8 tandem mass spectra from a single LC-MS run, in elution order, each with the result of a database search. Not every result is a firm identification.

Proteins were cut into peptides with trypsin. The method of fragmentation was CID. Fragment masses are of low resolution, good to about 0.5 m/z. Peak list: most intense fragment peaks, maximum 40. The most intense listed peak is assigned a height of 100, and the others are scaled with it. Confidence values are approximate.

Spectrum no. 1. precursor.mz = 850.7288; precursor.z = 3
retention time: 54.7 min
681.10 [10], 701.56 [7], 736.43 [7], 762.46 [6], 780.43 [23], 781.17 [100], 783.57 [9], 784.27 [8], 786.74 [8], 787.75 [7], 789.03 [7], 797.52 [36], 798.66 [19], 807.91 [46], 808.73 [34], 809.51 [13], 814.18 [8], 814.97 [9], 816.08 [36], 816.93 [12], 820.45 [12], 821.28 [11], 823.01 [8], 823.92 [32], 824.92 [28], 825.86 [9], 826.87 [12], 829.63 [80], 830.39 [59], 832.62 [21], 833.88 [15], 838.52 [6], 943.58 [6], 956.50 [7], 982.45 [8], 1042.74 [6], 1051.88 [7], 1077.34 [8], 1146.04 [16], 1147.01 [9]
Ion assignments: none
Candidate: no reliable match
Precursor neutral mass: 2549.165 Da

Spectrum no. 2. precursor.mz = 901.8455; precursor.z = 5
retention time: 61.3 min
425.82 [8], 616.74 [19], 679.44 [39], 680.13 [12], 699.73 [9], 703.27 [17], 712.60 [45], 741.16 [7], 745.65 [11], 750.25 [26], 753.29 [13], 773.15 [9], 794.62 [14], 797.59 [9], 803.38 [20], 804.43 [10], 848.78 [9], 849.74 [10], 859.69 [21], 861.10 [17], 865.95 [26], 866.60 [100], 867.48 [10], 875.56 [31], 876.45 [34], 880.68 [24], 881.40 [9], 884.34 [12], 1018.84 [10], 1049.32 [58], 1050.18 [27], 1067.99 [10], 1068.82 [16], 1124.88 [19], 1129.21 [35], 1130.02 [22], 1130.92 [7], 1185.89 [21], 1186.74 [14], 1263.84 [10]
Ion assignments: 884.34 y7 | 1049.32 y18^2+ | 1129.21 y19^2+ +C(+57.02) | 1185.89 y20^2+ +L | 1263.84 y22^2+ +GV | 425.82 b7^2+ | 1067.99 b20^2+ | 712.60 b20^3+ | 1124.88 b21^2+ +L
Candidate: VERRPPDAGGC(+57.02)LHADTDMGVLC(+57.02)PTGC(+57.02)TLQQTLLNQERPIK as its M+1 isotope (possible, 60%)
Precursor neutral mass: 4504.191 Da (M+1 peak)

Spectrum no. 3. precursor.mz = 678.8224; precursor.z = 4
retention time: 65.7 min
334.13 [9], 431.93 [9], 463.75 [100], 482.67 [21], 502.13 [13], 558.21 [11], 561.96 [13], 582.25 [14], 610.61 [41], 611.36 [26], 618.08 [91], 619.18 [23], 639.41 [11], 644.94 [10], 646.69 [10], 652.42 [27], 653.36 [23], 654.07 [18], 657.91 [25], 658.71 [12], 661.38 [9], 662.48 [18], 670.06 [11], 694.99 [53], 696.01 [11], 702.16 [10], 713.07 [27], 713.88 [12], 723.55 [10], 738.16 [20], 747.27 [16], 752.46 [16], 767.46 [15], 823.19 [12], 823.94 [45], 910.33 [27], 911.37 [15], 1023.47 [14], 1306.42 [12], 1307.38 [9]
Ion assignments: none
Candidate: no peptide assigned
Precursor neutral mass: 2711.260 Da

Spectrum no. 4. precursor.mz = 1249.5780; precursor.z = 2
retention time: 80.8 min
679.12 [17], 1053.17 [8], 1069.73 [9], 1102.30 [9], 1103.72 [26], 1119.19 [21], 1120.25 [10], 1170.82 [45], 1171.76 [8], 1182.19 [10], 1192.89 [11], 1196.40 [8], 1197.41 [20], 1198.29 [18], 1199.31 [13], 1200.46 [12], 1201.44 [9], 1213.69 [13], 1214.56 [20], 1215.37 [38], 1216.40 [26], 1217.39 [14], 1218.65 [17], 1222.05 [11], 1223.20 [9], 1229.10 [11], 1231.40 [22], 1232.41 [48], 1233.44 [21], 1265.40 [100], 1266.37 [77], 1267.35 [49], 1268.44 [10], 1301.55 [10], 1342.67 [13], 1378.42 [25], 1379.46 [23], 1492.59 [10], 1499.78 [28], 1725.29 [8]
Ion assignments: 679.12 y6 | 1053.17 y9 +NFI | 1265.40 y11 +PD | 1378.42 y12 +L | 1102.30 b10-18 | 1215.37 b11-18 | 1266.37 y11 M+1 | 1379.46 y12 M+1
Candidate: DDEFLSN(+0.98)GQLLPDNFIAAC(+57.02)TEK (unlikely, 25%) or DDEFLSNGQLLPDN(+0.98)FIAAC(+57.02)TEK (unlikely, 15%) or DDEFLSNGQLLPDNFIAAC(+57.02)TEK as its M+1 isotope (unlikely, 10%)
Precursor neutral mass: 2497.141 Da

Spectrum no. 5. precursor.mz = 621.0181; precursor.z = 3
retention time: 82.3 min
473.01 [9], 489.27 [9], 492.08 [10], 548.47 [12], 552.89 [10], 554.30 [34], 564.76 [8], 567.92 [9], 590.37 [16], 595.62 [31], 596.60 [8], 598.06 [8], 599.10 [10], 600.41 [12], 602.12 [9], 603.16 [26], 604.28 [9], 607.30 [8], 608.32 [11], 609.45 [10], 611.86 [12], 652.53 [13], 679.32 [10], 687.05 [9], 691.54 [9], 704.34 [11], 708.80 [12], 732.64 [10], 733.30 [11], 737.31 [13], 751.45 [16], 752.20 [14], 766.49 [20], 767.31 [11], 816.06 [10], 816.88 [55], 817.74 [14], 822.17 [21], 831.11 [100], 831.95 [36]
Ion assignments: 608.32 y4 | 595.62 y9^2+ | 652.53 y10^2+ +L | 766.49 y12^2+ +DL | 831.11 y13^2+ +E | 554.30 y13^3+ or b10-18^2+
Candidate: SIEDLLKNIVKE(+57.02)QFK (unlikely, 25%) or SIEDLLK(+57.02)NIVKEQFK (unlikely, 10%)
Same sequence; the site is what is uncertain.
Precursor neutral mass: 1860.032 Da

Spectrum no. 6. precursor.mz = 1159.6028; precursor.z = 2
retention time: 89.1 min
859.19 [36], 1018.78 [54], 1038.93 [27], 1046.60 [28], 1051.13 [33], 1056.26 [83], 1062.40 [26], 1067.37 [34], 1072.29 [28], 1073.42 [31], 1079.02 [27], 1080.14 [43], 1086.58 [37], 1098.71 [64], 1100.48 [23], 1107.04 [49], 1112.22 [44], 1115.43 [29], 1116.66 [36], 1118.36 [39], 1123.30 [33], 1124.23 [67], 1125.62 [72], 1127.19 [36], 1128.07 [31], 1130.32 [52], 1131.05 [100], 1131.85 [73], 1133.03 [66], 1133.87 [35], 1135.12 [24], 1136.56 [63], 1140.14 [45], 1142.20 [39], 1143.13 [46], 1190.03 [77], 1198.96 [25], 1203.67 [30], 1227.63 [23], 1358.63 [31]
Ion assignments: none
Candidate: unassigned
Precursor neutral mass: 2317.191 Da

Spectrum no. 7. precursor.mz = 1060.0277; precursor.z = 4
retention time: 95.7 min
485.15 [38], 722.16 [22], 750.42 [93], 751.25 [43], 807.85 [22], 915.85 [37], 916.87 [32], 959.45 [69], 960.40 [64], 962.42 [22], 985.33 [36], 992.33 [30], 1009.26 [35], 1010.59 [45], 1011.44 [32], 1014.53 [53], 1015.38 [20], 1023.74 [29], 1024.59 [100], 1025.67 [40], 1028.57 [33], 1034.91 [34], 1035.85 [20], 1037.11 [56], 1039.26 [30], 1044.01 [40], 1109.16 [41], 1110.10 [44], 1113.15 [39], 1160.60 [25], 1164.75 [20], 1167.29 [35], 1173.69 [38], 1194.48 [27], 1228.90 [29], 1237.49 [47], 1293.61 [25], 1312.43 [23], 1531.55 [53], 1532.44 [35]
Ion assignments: 750.42 y12^2+ | 807.85 y13^2+ +D | 959.45 y16^2+ +SDT | 1109.16 y19^2+ +IGE | 1237.49 y21^2+ +QQ | 1293.61 y22^2+ +L | 1110.10 y30^3+ | 1167.29 y32^3+ +GN | 1194.48 b12 | 1160.60 b23^2+ | 1312.43 b26^2+ +SDT | 1228.90 y21-17^2+
Candidate: QNLLQAAGNVGQASGELLQQIGESDTDPH(+57.02)FQDVLM(+15.99)QLAK (unlikely, 25%) or QNLLQAAGNVGQASGELLQQIGESDTDPHFQD(+57.02)VLM(+15.99)QLAK (unlikely, 5%)
Same sequence; the site is what is uncertain.
Precursor neutral mass: 4236.082 Da

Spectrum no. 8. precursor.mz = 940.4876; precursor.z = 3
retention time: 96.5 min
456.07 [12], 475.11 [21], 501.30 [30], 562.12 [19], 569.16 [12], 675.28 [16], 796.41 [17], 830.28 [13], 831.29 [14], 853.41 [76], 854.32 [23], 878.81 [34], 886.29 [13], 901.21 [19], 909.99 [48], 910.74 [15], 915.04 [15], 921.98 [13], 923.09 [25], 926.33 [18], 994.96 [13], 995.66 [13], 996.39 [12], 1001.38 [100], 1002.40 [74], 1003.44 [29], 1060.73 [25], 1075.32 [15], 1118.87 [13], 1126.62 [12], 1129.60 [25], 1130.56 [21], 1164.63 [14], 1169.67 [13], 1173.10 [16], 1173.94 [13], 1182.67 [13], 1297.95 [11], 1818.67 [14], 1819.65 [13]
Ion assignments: 475.11 y4 | 562.12 y5 +S | 675.28 y6 +I | 1001.38 y9 +PTQ | 501.30 y9^2+ | 921.98 y16^2+ | 995.66 y17^2+ +F | 1182.67 y20^2+ +LNF | 456.07 b4 | 569.16 b5 +L | 830.28 b7 +NF | 853.41 b14^2+ | 1818.67 b15 +L | 909.99 b15^2+ | 1129.60 b19^2+ | 1173.10 b20^2+ +S | 886.29 y8-18 | 1002.40 y9 M+1 | 1819.65 b15 M+1
Candidate: NLEVLNFFNN(+0.98)QIEELPTQISSLQK (unlikely, 30%) or NLEVLNFFN(+0.98)NQIEELPTQISSLQK (unlikely, 25%) or NLEVLNFFNNQ(+0.98)IEELPTQISSLQK (unlikely, 20%) or NLEVLN(+0.98)FFNNQIEELPTQISSLQK (unlikely, 10%)
Same sequence; the site is what is uncertain.
Precursor neutral mass: 2818.441 Da